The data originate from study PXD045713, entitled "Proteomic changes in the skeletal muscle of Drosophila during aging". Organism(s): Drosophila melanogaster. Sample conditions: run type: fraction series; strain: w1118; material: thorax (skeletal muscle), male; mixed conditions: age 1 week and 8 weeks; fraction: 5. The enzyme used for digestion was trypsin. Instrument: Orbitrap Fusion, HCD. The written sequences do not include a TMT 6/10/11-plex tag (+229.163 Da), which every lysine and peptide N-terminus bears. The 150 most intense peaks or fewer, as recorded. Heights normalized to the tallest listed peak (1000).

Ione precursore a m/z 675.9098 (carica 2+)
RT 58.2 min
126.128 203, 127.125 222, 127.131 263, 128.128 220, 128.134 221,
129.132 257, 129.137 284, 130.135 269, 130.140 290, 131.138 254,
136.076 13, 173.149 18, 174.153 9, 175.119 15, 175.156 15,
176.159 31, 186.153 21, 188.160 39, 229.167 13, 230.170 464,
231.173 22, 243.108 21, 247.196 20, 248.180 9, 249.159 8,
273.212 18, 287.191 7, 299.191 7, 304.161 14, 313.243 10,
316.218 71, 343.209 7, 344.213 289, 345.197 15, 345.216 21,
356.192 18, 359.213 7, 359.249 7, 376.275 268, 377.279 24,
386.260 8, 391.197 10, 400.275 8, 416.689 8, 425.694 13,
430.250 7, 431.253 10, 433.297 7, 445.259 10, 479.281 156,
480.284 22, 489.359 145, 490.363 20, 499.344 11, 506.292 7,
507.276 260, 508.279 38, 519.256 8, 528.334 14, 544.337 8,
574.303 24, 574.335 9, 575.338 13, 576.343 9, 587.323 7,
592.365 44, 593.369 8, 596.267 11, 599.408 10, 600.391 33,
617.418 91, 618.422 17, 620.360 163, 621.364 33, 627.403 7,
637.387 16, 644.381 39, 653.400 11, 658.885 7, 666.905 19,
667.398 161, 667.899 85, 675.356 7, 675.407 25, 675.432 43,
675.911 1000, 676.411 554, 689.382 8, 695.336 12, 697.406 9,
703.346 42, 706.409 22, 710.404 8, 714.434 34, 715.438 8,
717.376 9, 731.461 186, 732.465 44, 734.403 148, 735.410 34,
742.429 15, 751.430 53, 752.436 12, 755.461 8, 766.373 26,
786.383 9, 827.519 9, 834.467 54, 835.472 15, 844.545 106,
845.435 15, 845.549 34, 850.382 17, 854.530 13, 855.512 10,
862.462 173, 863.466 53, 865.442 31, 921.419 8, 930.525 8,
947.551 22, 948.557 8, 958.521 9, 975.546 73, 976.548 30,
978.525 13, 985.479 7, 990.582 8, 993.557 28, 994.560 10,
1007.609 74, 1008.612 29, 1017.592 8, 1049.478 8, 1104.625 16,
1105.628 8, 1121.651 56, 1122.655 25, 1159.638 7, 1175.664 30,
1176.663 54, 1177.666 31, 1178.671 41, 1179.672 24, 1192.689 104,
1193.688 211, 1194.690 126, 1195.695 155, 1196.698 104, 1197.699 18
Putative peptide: NYLNQLK
Posterior probability: 0.99
PTMs: only the fixed ones
Molecular formula: C56[13C]8H105N13[15N]2O16
Observed mass: 1349.805 Da
Order not fixed by the main ion series: none
Interpreted peaks: reporter ion 126.13; reporter ion 127.13; reporter ion 127.13; reporter ion 128.13; reporter ion 128.13; reporter ion 129.13; reporter ion 129.14; reporter ion 130.14; reporter ion 130.14; reporter ion 131.14; immonium Y 136.08; whole tag 230.17; whole tag isotope 231.17; internal-NQ 243.11; a1 316.22; b1 344.21; b1 isotope 345.22; internal-LNQ 356.19; y1-NH3 359.25; y1 376.28; y1 isotope 377.28; internal-YLN 391.20; a2 479.28; a2 isotope 480.28; y2 489.36; y2 isotope 490.36; b2 507.28; b2 isotope 508.28; internal-YLNQ 519.26; a3 592.37; a3 isotope 593.37; y3-H2O 599.41; y3-NH3 600.39; y3 617.42; y3 isotope 618.42; b3 620.36; b3 isotope 621.36; precursor-H2O 2+ 666.91; precursor-NH3 2+ 667.40; precursor-NH3 2+ isotope 667.90; precursor 2+ 675.91; precursor 2+ isotope 676.41; a4 706.41; y4-NH3 714.43; y4-NH3 isotope 715.44; b4-NH3 717.38; y4 731.46; y4 isotope 732.47; b4 734.40; b4 isotope 735.41; y5-NH3 827.52; a5 834.47; a5 isotope 835.47; y5 844.55; b5-NH3 845.44; y5 isotope 845.55; b5 862.46; b5 isotope 863.47; a6 947.55; a6 isotope 948.56; b6-NH3 958.52; b6 975.55; b6 isotope 976.55; y6-NH3 990.58; y6 1007.61; y6 isotope 1008.61
Probable co-eluting peptide: TNEEM(ox)AQIVAVYEER (3+, m/z 676.34): y1 175.12; y2 304.16; b2 445.26; b3 574.30; y4 596.27; y5 695.34; b4 703.35; y6 766.37; b5 850.38; y7 865.44; b6 921.42; y8 978.53; b7 1049.48